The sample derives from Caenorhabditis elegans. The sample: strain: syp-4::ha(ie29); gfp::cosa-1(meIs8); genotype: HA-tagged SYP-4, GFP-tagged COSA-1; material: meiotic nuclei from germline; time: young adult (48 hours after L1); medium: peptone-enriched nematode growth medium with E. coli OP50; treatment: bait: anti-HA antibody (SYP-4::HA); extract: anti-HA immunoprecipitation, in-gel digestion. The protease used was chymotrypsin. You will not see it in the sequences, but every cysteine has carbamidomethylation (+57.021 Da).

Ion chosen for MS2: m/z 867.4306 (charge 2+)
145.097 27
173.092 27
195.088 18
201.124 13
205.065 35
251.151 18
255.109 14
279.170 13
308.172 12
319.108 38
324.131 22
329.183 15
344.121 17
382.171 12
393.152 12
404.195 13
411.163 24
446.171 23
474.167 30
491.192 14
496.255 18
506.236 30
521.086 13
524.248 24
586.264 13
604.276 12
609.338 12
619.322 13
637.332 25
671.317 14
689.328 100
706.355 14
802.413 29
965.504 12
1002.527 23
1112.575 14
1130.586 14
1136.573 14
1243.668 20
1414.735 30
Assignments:
* 145.097 = a2
* 173.092 = b2
* 195.088 = HG internal
* 201.124 = TV internal
* 205.065 = M[Oxidation]G internal
* 251.151 = IH internal
* 279.170 = y2
* 308.172 = IHG internal
* 319.108 = M[Oxidation]GN internal
* 324.131 = HGE internal
* 329.183 = QTV internal
* 411.163 = HGES internal
* 474.167 = b5-NH3
* 491.192 = b5
* 586.264 = b6-H2O
* 604.276 = b6
* 671.317 = y6-H2O
* 689.328 = y6
* 802.413 = y7
* 1002.527 = y9
* 1112.575 = y10-H2O
* 1130.586 = y10
* 1243.668 = y11
* 1414.735 = y13
Shortlist: {"TAM[Oxidation]GNLQTVIHGESLF": "99%"}
Modifications: oxidation on M3
Molecular formula: C75H120N20O25S
Share of listed intensity explained: 68%
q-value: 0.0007
Organism: Caenorhabditis elegans
Measured neutral mass: 1732.847 Da
Order not shown by the fragments: T1-A2, G4-N5, T8-V9, H11-S14, L15-F16